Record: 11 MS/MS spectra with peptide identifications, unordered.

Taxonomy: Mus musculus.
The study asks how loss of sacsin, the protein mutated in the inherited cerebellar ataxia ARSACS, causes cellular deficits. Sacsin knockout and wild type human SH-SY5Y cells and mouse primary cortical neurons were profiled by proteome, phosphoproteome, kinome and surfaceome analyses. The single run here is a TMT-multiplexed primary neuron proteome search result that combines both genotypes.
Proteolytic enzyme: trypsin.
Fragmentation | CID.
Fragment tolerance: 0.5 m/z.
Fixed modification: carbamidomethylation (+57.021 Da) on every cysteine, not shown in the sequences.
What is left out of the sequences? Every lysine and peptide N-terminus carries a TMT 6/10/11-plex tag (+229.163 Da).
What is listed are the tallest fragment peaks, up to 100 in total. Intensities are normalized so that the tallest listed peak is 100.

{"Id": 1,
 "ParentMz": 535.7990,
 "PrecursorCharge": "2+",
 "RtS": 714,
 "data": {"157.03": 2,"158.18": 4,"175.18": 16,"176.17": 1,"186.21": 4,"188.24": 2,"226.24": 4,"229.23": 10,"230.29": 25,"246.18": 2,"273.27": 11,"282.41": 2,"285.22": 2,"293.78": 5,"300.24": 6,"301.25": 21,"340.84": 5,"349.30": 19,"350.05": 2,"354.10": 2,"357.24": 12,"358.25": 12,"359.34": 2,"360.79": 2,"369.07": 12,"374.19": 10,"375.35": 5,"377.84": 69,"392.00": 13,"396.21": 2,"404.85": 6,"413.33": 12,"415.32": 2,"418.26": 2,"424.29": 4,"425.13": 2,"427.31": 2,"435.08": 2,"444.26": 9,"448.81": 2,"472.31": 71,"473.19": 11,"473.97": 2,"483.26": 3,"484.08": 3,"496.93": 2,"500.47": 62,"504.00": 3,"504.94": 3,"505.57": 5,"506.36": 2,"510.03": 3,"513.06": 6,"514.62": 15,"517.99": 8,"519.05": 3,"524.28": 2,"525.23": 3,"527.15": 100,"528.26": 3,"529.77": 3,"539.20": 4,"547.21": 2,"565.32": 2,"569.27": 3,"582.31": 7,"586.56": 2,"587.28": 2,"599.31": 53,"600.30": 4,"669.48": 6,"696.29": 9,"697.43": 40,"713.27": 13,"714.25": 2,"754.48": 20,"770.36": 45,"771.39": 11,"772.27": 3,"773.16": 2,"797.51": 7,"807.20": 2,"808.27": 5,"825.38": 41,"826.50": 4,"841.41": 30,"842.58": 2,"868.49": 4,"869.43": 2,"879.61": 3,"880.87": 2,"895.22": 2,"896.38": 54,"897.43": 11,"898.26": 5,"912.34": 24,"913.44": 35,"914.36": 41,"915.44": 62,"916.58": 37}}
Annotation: 158.18 is y1-NH3 | 175.18 is y1 | 229.23 is y2-NH3 | 246.18 is y2 | 273.27 is a1 | 301.25 is b1 | 357.24 is y4-NH3 or y7^2 | 358.25 is b2 | 359.34 is b2 isotope | 374.19 is y4 | 444.26 is a3 | 472.31 is b3 | 473.19 is b3 isotope | 527.15 is parent-H2O^2 | 569.27 is b4 | 582.31 is y6-NH3 | 599.31 is y6 | 600.30 is y6 isotope | 696.29 is y7-NH3 | 697.43 is b5 | 713.27 is y7 | 714.25 is y7 isotope | 754.48 is b6 | 770.36 is y8 | 771.39 is y8 isotope | 797.51 is a7 | 825.38 is b7 | 826.50 is b7 isotope | 868.49 is a8 | 896.38 is b8 | 897.43 is b8 isotope
ID: AGNPQGAAR
Confidence: 99%
Backbone bonds with an ion: 8 of 8 | Organism: Mus musculus

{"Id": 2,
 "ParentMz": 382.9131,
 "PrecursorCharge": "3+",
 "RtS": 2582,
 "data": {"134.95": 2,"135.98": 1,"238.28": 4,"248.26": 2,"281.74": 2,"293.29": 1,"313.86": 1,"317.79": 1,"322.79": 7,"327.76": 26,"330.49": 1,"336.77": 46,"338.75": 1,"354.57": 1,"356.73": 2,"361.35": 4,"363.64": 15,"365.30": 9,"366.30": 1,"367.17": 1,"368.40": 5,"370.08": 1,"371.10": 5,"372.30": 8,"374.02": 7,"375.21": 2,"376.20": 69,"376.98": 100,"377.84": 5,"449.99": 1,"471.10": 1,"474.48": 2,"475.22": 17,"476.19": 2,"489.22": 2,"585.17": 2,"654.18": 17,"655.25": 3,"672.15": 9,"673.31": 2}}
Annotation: 238.28 is y2^2 | 327.76 is b5-H2O^2 | 336.77 is b5^2 | 365.30 is y5-H2O^2 | 372.30 is a2 | 374.02 is y5^2 | 376.20 is y1 | 376.98 is parent-H2O^3 | 475.22 is y2 | 476.19 is y2 isotope | 585.17 is b4 | 654.18 is b5-H2O | 672.15 is b5 | 673.31 is b5 isotope
ID: VAANSVK
Confidence: 98%
Backbone bonds with an ion: 4 of 6 | Organism: Mus musculus

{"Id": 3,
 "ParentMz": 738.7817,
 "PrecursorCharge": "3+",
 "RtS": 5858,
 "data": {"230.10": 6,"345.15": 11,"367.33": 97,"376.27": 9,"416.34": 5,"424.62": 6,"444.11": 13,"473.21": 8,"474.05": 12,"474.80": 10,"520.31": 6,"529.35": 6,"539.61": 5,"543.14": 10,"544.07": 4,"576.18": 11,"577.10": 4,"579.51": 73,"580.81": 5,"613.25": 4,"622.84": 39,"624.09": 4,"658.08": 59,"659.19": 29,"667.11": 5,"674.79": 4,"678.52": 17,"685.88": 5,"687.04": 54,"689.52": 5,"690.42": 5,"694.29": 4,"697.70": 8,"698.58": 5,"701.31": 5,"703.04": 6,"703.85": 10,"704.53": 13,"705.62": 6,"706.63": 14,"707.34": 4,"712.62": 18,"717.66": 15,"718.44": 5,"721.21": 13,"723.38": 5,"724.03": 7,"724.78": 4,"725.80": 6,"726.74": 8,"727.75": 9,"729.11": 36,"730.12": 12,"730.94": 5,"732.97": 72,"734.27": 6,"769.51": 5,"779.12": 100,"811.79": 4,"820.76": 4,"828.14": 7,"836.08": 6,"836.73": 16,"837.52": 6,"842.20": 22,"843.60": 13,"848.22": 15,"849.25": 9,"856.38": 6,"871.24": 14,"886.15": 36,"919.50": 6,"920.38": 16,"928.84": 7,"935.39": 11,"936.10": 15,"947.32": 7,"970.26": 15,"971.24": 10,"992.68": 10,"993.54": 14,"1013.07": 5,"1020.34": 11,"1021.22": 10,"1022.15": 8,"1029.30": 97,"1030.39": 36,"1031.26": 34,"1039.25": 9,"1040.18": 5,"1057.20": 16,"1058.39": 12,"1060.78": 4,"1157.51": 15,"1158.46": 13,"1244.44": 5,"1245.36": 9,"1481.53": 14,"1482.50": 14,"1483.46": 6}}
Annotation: 367.33 is y2^2 | 424.62 is y3^2 | 444.11 is b2 | 474.05 is y4^2 | 543.14 is b3 | 544.07 is b3 isotope | 622.84 is y7^2 | 658.08 is b4 | 659.19 is b4 isotope | 674.79 is b11-H2O^2 | 687.04 is y8^2 | 729.11 is b5 | 730.12 is b5 isotope | 734.27 is y9-H2O^2 | 779.12 is y10^2 | 836.73 is y11^2 | 842.20 is b6 | 848.22 is y3 | 849.25 is y3 isotope | 886.15 is y12^2 | 920.38 is b13^2 | 935.39 is y13^2 | 947.32 is y4 | 970.26 is b7 | 971.24 is b7 isotope | 1057.20 is b8 | 1058.39 is b8 isotope | 1157.51 is y6 | 1158.46 is y6 isotope | 1244.44 is y7 | 1481.53 is b12 | 1482.50 is b12 isotope
ID: DVVDALQSPLVDKK
Confidence: 99%
Backbone bonds with an ion: 12 of 13 | Organism: Mus musculus

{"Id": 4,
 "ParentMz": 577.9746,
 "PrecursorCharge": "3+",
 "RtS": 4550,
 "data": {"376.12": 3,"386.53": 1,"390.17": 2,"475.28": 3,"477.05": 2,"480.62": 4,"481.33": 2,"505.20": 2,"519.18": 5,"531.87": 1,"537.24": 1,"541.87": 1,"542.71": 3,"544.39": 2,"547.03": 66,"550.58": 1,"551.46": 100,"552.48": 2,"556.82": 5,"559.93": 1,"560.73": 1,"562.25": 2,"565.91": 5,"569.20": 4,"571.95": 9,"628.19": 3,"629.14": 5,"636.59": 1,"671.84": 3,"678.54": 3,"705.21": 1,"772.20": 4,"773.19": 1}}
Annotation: 480.62 is y9^2 | 505.20 is b9-H2O^2 | 628.19 is b11^2 | 671.84 is b12^2 | 772.20 is b6 | 773.19 is b6 isotope
ID: AVGSLDPSADLSSQR
Confidence: 90%
Backbone bonds with an ion: 3 of 14

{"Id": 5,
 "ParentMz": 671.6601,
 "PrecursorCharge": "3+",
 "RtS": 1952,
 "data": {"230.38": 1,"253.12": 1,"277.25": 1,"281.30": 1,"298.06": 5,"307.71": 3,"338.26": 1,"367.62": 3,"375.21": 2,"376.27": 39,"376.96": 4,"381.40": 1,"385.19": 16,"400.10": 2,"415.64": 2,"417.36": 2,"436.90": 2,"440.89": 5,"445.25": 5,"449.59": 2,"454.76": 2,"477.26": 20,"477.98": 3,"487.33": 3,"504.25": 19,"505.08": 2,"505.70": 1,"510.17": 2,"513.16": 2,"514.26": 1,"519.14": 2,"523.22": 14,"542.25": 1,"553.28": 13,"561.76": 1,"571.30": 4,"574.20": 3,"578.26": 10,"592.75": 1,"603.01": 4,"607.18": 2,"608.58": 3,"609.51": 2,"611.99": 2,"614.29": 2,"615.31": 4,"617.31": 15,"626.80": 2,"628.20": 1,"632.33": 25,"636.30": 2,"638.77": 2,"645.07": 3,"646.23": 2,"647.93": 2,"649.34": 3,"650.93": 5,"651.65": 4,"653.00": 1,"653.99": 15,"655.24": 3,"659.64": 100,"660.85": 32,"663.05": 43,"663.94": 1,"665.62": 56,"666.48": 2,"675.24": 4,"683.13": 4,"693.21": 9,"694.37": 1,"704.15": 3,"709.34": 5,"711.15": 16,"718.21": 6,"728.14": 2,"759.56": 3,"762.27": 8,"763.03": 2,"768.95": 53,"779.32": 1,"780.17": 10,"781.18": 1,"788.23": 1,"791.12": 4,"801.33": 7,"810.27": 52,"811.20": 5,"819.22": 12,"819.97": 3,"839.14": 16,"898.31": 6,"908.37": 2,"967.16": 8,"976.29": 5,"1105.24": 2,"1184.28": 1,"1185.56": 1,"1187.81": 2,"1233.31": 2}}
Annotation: 376.27 is y1 | 454.76 is y6^2 | 477.26 is y2 | 519.14 is y7^2 | 553.28 is b8^2 | 578.26 is y3 | 611.99 is y9^2 | 617.31 is b9^2 | 655.24 is y10^2 | 665.62 is parent-H2O^3 | 675.24 is y4-H2O | 693.21 is y4 | 694.37 is y4 isotope | 704.15 is b4 | 718.21 is b11^2 | 762.27 is y5-H2O | 768.95 is b12^2 | 780.17 is y5 | 781.18 is y5 isotope | 791.12 is b5 | 810.27 is b13-H2O^2 | 976.29 is b7
ID: EEDTSGQEQSDTTK
Confidence: 99%
Backbone bonds with an ion: 9 of 13 | Organism: Mus musculus

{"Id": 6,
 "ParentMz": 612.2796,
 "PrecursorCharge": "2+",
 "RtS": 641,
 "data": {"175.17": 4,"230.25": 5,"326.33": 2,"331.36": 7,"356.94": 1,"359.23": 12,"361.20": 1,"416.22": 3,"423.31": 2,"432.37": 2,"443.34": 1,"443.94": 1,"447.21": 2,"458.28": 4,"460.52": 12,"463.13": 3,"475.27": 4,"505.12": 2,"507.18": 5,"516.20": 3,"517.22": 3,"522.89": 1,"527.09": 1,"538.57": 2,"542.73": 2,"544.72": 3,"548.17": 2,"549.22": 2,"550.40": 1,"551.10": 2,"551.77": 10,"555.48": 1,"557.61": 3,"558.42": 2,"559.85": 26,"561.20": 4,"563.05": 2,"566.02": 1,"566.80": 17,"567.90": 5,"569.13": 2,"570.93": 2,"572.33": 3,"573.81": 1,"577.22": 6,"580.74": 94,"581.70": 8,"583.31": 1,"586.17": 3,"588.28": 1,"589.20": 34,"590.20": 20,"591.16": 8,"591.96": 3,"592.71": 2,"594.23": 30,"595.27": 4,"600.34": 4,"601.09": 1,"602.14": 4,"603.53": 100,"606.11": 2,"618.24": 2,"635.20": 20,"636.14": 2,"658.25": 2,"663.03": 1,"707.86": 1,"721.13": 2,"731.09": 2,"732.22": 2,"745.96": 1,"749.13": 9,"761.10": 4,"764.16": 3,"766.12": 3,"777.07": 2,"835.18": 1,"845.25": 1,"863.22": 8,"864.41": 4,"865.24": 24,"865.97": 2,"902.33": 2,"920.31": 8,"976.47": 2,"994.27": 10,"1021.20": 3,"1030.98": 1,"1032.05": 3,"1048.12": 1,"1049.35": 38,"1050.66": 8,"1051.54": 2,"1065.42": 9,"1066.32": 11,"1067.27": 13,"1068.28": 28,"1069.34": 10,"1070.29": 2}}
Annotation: 175.17 is y1 | 359.23 is b1 | 475.27 is y4 | 561.20 is a3 | 589.20 is b3 | 603.53 is parent-H2O^2 | 618.24 is y5-NH3 | 635.20 is y5 | 636.14 is y5 isotope | 749.13 is b4 | 764.16 is y6 | 863.22 is b5 | 864.41 is b5 isotope | 865.24 is y7 | 902.33 is b6-H2O | 920.31 is b6 | 1049.35 is b7
ID: ETECNGER
Confidence: 99%
Backbone bonds with an ion: 7 of 7 | Organism: Mus musculus

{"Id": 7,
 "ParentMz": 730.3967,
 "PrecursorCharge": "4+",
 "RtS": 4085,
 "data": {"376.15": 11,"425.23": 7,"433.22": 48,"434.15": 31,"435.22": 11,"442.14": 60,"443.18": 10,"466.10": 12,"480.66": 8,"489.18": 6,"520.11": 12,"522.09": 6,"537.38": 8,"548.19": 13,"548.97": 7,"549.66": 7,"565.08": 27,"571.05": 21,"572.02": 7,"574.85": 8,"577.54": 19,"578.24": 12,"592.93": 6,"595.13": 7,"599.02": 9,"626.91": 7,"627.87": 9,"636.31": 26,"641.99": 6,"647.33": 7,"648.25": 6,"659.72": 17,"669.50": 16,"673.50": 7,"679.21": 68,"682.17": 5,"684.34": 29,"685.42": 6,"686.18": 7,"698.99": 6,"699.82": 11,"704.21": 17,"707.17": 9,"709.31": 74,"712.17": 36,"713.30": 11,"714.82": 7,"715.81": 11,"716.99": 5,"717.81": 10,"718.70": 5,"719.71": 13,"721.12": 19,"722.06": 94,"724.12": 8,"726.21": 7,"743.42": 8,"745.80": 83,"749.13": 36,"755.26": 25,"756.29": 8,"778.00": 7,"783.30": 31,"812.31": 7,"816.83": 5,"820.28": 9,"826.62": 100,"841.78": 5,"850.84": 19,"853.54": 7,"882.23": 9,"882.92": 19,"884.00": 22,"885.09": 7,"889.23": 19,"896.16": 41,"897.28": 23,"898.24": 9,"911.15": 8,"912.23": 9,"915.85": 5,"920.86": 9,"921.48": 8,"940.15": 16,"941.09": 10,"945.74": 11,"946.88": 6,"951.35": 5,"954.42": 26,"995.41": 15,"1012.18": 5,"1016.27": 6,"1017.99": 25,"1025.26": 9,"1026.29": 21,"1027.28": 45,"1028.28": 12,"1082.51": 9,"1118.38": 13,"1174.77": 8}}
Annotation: 442.14 is y4 | 443.18 is y4 isotope | 520.11 is b9^2 | 571.05 is y5 | 572.02 is y5 isotope | 679.21 is b18^3 | 682.17 is b4 | 684.34 is y6 | 685.42 is y6 isotope | 722.06 is b19^3 | 745.80 is b20^3 | 755.26 is y7 | 756.29 is y7 isotope | 826.62 is b22^3 | 882.92 is y16^2 | 995.41 is y9-NH3 | 1017.99 is b18^2 | 1082.51 is b19^2 | 1174.77 is b21^2
ID: RAPQGGGGEDRELGLALQEALEPAVR
Confidence: 99%
Backbone bonds with an ion: 8 of 25 | Organism: Mus musculus

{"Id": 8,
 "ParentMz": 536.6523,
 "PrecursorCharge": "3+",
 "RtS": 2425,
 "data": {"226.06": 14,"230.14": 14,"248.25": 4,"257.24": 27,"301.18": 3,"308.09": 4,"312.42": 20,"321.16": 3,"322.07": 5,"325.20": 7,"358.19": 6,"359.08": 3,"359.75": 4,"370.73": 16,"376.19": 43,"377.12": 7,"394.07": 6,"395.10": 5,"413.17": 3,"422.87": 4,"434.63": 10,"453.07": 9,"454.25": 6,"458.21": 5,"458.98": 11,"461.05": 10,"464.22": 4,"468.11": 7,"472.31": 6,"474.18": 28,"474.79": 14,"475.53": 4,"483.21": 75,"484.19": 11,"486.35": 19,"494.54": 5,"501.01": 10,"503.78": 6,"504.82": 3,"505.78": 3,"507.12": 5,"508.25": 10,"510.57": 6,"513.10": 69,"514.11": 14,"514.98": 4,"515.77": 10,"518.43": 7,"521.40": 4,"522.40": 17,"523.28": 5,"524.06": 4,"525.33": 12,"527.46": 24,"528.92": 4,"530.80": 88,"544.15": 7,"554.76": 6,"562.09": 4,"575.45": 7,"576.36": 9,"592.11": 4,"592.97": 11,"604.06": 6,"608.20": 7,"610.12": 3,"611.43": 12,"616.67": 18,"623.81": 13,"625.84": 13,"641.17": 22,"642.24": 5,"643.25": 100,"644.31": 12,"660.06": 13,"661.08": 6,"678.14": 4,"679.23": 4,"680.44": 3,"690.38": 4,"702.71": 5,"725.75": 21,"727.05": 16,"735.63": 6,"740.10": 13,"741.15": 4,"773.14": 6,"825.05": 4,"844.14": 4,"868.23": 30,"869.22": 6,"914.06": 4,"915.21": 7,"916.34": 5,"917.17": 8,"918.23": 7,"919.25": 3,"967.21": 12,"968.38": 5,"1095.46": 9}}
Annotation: 257.24 is y2^2 | 370.73 is y4^2 or b4^2 | 376.19 is y1 | 377.12 is y1 isotope | 434.63 is y5^2 or b5^2 | 483.21 is y6^2 | 513.10 is y2 | 514.11 is y2 isotope | 530.80 is parent-H2O^3 | 544.15 is b2 | 616.67 is b8^2 | 625.84 is y8^2 | 641.17 is y3 | 642.24 is y3 isotope | 643.25 is b3 | 644.31 is b3 isotope | 740.10 is y4 or b4 | 868.23 is y5 or b5 | 967.21 is b6 | 968.38 is b6 isotope | 1095.46 is b7
ID: QWVPQVQHK
Confidence: 99%
Backbone bonds with an ion: 6 of 8 | Organism: Mus musculus

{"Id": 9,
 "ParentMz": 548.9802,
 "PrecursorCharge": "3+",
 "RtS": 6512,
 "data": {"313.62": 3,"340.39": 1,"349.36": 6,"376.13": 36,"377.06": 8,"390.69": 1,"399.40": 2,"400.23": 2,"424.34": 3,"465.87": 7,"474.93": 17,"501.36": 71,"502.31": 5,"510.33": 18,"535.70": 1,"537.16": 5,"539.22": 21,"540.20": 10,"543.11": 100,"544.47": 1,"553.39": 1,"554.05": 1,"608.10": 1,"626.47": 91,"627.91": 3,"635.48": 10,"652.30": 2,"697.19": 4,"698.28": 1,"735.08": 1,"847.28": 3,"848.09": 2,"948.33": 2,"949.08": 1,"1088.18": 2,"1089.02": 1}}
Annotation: 313.62 is y3^2 | 349.36 is y4^2 | 376.13 is y1 | 377.06 is y1 isotope | 424.34 is b5^2 | 474.93 is b6^2 | 501.36 is b7-H2O^2 | 510.33 is b7^2 | 539.22 is y2 | 540.20 is y2 isotope | 543.11 is parent-H2O^3 | 626.47 is b9-H2O^2 or y3 | 635.48 is b9^2 | 697.19 is y4 | 698.28 is y4 isotope | 847.28 is b5 | 848.09 is b5 isotope | 948.33 is b6
ID: LFDELTASYK
Confidence: 99%
Backbone bonds with an ion: 5 of 9 | Organism: Mus musculus

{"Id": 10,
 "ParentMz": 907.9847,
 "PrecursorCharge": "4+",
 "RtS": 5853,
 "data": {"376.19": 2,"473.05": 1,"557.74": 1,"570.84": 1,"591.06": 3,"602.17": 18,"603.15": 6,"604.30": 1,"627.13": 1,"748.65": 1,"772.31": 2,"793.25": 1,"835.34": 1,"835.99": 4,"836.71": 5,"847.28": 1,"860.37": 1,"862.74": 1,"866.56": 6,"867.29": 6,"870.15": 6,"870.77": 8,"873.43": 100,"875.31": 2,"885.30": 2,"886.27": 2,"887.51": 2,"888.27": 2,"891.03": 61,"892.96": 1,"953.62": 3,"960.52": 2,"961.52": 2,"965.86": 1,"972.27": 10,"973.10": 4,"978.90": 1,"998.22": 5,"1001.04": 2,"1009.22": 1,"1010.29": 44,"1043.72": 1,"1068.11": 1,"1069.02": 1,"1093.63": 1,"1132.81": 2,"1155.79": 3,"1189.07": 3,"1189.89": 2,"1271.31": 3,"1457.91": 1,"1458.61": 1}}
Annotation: 602.17 is y3 | 603.15 is y3 isotope | 972.27 is b25^3 | 1132.81 is b19^2
ID: ETIDAVPNAIPGRTDIELEIYGMEGIPEK
Confidence: 90%
Backbone bonds with an ion: 3 of 28

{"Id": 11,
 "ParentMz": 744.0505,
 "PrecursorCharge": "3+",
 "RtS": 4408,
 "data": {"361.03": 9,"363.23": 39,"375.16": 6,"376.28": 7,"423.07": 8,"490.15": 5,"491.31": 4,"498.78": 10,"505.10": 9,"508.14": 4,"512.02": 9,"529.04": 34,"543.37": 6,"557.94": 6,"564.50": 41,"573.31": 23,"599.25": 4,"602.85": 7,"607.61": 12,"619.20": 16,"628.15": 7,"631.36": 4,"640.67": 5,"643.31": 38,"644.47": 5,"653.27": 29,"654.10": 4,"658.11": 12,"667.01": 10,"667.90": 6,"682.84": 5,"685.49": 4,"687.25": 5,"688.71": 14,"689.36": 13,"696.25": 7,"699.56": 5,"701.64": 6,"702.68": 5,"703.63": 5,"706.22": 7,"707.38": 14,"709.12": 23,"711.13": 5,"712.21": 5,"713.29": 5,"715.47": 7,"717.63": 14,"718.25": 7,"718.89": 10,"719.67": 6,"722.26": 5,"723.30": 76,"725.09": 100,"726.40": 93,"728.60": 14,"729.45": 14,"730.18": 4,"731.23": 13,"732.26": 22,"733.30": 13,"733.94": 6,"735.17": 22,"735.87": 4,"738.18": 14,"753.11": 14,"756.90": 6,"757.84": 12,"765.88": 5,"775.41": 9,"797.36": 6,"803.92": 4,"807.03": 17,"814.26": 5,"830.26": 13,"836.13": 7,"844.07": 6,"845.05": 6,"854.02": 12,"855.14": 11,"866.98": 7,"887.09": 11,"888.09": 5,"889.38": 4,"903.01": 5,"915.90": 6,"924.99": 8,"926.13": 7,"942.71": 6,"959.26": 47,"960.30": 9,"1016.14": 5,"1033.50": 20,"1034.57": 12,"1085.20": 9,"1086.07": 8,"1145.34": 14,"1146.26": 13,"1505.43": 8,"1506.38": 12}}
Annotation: 363.23 is y6^2 | 490.15 is b2 | 564.50 is b8-H2O^2 | 573.31 is b8^2 | 619.20 is b3 | 628.15 is y5 | 653.27 is b9^2 | 688.71 is b10^2 | 725.09 is y6 | 738.18 is parent-H2O^3 | 753.11 is b11^2 | 757.84 is y13^2 | 836.13 is y7-H2O | 854.02 is y7 | 1085.20 is y9 | 1086.07 is y9 isotope | 1145.34 is b8 | 1146.26 is b8 isotope | 1505.43 is b11
ID: FIEPQSTLCAEPPDLQR
Confidence: 99%
Backbone bonds with an ion: 8 of 16 | Organism: Mus musculus